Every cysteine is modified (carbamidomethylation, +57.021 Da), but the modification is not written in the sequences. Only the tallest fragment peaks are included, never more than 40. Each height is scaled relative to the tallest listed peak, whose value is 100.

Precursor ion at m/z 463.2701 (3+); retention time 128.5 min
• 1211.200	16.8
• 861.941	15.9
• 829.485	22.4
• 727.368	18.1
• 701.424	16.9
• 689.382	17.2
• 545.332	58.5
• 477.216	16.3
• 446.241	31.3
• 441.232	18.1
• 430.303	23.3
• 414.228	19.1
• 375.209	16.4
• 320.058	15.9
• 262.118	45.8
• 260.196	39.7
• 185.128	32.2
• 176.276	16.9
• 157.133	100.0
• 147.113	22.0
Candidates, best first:
#1 AIFNLGAGVDGILK (0.99)
Mass error: +1.0 ppm
Share of listed intensity explained: 73%
Bond coverage: 8 of 13
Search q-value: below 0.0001
Protein's organism: Cupriavidus metallidurans
Neutral mass: 1386.788 Da
Order not shown by the fragments: A1-I2, F3-N4, G6-A7, G8-V9, G11-I12
Fragment assignments:
- 147.113: y1+
- 157.133: a2+
- 185.128: b2+
- 260.196: y2+
- 262.118: int(FN)
- 430.303: y4+
- 446.241: b4+
- 545.332: y5+
- 701.424: y7+
- 727.368: b8-NH3+
- 829.485: y9+

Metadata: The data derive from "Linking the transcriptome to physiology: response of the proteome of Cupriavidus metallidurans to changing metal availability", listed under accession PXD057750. This one is from Cupriavidus metallidurans CH34. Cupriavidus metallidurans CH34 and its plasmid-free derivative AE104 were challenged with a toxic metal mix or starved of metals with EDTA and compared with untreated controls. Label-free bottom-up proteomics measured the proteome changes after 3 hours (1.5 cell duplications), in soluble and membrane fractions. The sample: medium: Tris-buffered mineral salt medium with sodium gluconate. Proteins were cut into peptides with trypsin. Instrument and fragmentation method: Orbitrap Exploris 480, HCD.